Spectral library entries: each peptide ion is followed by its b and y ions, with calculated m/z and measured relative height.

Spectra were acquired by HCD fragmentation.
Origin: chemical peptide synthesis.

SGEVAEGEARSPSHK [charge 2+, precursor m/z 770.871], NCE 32
145.061:19% <b2>
147.113:13% <y1>
274.103:100% <b3>
284.172:23% <y2>
371.204:4% <y3>
373.172:25% <b4>
444.209:19% <b5>
468.257:14% <y4>
484.749:7% <y9++>
549.270:6% <y10++>
555.289:7% <y5>
573.251:8% <b6>
584.789:19% <y11++>
634.323:28% <y12++>
697.818:23% <b14++>
698.844:11% <y13++>
711.390:12% <y6>
727.355:7% <y14++>
759.316:4% <b8>
782.427:28% <y7>
911.469:8% <y8>
968.491:63% <y9>
986.454:13% <b10>
1073.486:13% <b11>
1097.533:44% <y10>
1168.571:61% <y11>
1170.539:13% <b12>
1257.571:25% <b13>
1267.639:8% <y12>
1394.630:9% <b14>

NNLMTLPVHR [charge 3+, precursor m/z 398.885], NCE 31
175.119:21% <y1>
229.093:18% <b2>
254.653:39% <y4++>
311.195:3% <y5++>
312.178:19% <y2>
342.177:11% <b3>
411.246:16% <y3>
427.239:1% <y7++>
508.299:100% <y4>
621.383:12% <y5>
722.431:19% <y6>
853.471:5% <y7>

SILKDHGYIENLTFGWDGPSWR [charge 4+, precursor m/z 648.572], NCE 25
175.119:12% <y1>
201.123:29% <b2>
273.145:19% <y4++>
301.656:17% <y5++>
314.207:8% <b3>
448.230:18% <y3>
452.209:11% <y7++>
495.596:8% <b13+++>
545.283:46% <y4>
554.254:12% <y9++>
563.626:6% <b15+++>
602.305:100% <y5>
635.825:26% <b11++>
692.367:24% <b12++>
715.353:16% <b19+++>
717.329:75% <y18+++>
717.331:75% <y6>
718.341:31% <y12++>
742.891:45% <b13++>
816.425:29% <b14++>
844.936:60% <b15++>
903.411:12% <y7>
960.432:21% <y8>
995.489:10% <b17++>

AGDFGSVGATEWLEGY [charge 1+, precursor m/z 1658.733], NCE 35
129.066:15% <b2>
182.081:28% <y1>
239.103:18% <y2>
244.093:89% <b3>
368.145:22% <y3>
448.183:100% <b5>
481.229:26% <y4>
535.215:86% <b6>
634.283:87% <b7>
667.309:16% <y5>
691.305:48% <b8>
762.342:44% <b9>
863.389:20% <b10>
992.432:20% <b11>
1178.511:19% <b12>
1291.595:21% <b13>

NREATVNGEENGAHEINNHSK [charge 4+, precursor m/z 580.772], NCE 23
147.113:2% <y1>
234.145:1% <y2>
236.119:2% <b4++>
271.151:2% <b2>
286.643:9% <b5++>
336.177:5% <b6++>
356.690:2% <y6++>
371.204:1% <y3>
393.199:9% <b7++>
400.194:3% <b3>
407.530:2% <y11+++>
421.709:9% <b8++>
450.545:2% <y12+++>
471.231:12% <b4>
486.231:3% <b9++>
489.741:2% <y8++>
493.559:1% <y13+++>
512.566:5% <y14+++>
550.580:28% <y15+++>
553.771:9% <y10++>
572.279:100% <b5>
574.599:5% <b16+++>
583.603:6% <y16+++>
599.290:3% <y5>
610.792:27% <y11++>
671.347:53% <b6>
675.313:53% <y12++>
712.374:3% <y6>
725.325:1% <b20+++>
739.835:24% <y13++>
740.332:16% <b14++>
768.345:80% <y14++>
785.390:8% <b7>
825.367:95% <y15++>
841.416:2% <y7>
842.411:5% <b8>
874.901:3% <y16++>
978.475:1% <y8>

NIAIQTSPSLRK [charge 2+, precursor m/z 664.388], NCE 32
147.113:2% <y1>
228.134:95% <b2>
299.171:100% <b3>
303.214:3% <y2>
394.735:1% <y7++>
412.255:12% <b4>
416.298:1% <y3>
458.764:7% <y8++>
503.330:2% <y4>
515.306:9% <y9++>
540.314:2% <b5>
550.825:19% <y10++>
600.383:30% <y5>
607.367:3% <y11++>
641.362:2% <b6>
687.415:30% <y6>
728.394:1% <b7>
788.462:64% <y7>
916.521:85% <y8>
1029.605:42% <y9>
1100.642:55% <y10>
1181.664:1% <b11>

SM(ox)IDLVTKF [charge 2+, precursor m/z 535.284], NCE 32
166.086:13% <y1>
235.075:100% <b2>
294.181:39% <y2>
348.159:10% <b3>
395.229:44% <y3>
463.186:21% <b4>
491.768:4% <y8++>
494.297:18% <y4>
576.270:11% <b5>
607.381:20% <y5>
675.338:5% <b6>
722.408:41% <y6>
776.386:3% <b7>
835.492:73% <y7>
904.481:1% <b8>
982.528:2% <y8>

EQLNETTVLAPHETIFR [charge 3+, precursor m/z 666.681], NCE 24
175.119:2% <y1>
258.108:50% <b2>
322.187:2% <y2>
371.193:9% <b3>
401.714:13% <y6++>
435.271:2% <y3>
450.240:40% <y7++>
485.235:3% <b4>
485.759:56% <y8++>
536.319:4% <y4>
542.301:39% <y9++>
591.835:33% <y10++>
614.278:3% <b5>
642.359:53% <y11++>
665.362:4% <y5>
667.341:15% <b12++>
692.883:100% <y12++>
715.326:1% <b6>
757.404:64% <y13++>
802.421:3% <y6>
814.426:99% <y14++>
816.373:1% <b7>
870.968:79% <y15++>
899.473:64% <y7>
915.442:1% <b8>
970.510:27% <y8>
1083.595:20% <y9>
1182.663:5% <y10>
1283.711:3% <y11>
1384.758:1% <y12>

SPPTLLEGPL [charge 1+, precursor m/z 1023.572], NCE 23
185.092:1% <b2>
229.155:1% <y2>
282.145:1% <b3>
286.176:2% <y3>
383.193:2% <b4>
415.219:2% <y4>
496.277:18% <b5>
528.303:11% <y5>
609.361:56% <b6>
641.387:6% <y6>
738.403:100% <b7>
742.435:1% <y7>
795.425:80% <b8>
839.487:19% <y8>
892.477:5% <b9>
936.540:5% <y9>

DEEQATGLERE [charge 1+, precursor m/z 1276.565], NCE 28
245.077:2% <b2>
304.162:33% <y2>
374.119:3% <b3>
433.204:3% <y3>
502.178:5% <b4>
546.288:3% <y4>
573.215:7% <b5>
603.310:8% <y5>
674.263:7% <b6>
704.357:5% <y6>
731.284:5% <b7>
775.394:6% <y7>
844.368:7% <b8>
903.453:39% <y8>
973.411:3% <b9>
1032.496:45% <y9>
1129.512:18% <b10>
1161.538:100% <y10>

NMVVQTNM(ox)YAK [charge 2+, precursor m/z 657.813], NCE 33
147.113:11% <y1>
218.150:9% <y2>
246.091:100% <b2>
345.159:85% <b3>
381.213:8% <y3>
436.203:2% <y7++>
444.228:5% <b4>
485.737:2% <y8++>
528.249:7% <y4>
642.292:11% <y5>
743.339:29% <y6>
871.398:32% <y7>
970.466:54% <y8>
1069.535:23% <y9>